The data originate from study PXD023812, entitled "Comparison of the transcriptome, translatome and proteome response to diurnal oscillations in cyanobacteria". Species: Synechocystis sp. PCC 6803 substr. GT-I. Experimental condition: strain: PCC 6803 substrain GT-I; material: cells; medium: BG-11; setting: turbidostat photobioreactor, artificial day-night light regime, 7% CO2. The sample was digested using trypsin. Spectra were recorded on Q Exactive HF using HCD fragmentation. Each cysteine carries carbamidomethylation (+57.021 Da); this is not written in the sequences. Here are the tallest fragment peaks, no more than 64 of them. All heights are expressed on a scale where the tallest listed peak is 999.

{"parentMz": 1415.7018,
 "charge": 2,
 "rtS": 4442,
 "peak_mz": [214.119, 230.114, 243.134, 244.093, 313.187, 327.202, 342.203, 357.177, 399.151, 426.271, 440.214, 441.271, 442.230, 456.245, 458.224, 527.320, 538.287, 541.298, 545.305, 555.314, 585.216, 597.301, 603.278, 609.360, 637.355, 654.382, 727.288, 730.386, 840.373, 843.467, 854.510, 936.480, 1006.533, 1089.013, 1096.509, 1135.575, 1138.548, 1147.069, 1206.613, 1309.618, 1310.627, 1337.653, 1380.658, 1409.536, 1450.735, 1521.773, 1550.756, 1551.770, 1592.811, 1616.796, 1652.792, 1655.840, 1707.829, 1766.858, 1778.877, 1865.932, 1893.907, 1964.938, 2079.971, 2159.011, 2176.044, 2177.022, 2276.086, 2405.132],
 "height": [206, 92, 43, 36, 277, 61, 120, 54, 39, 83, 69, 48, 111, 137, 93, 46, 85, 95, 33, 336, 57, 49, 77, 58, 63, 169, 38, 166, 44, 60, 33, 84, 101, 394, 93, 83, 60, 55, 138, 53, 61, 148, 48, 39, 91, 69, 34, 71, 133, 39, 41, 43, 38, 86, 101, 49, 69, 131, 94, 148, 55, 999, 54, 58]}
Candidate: VNVIEVPN[+0.9840]ADADAALMAEYIGQQLER (confidence 99%)
Mods: deamidation on N8
Molecular formula: C122H196N32O43S
Calculated mass: 2829.3855 Da
Explained intensity: 77%
Cleavages seen: 20 of 25
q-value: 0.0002
Taxon: Synechocystis sp.
Annotated peaks: 545.305 -> y4, 730.386 -> y6, 843.467 -> y7, 1006.533 -> y8, 1135.575 -> y9, 1206.613 -> y10, 1337.653 -> y11, 1450.735 -> y12, 1521.773 -> y13, 1592.811 -> y14, 1707.829 -> y15, 1778.877 -> y16, 1893.907 -> y17, 1964.938 -> y18, 2079.971 -> y19, 2177.022 -> y20, 1089.013 -> y20^2, 2276.086 -> y21, 1138.548 -> y21^2, 2405.132 -> y22, 214.119 -> b2, 313.187 -> b3, 426.271 -> b4, 555.314 -> b5, 654.382 -> b6, 1309.618 -> b13, 1380.658 -> b14, 2159.011 -> y20-18, 538.287 -> b5-17, 637.355 -> b6-17, 527.320 -> a5, 243.134 -> internal IE, 327.202 -> internal NVI, 342.203 -> internal VIE, 399.151 -> internal PN[+0.9840]AD, 441.271 -> internal VIEV, 456.245 -> internal NVIE, 585.216 -> internal PN[+0.9840]ADAD, 1310.627 -> b13 isotope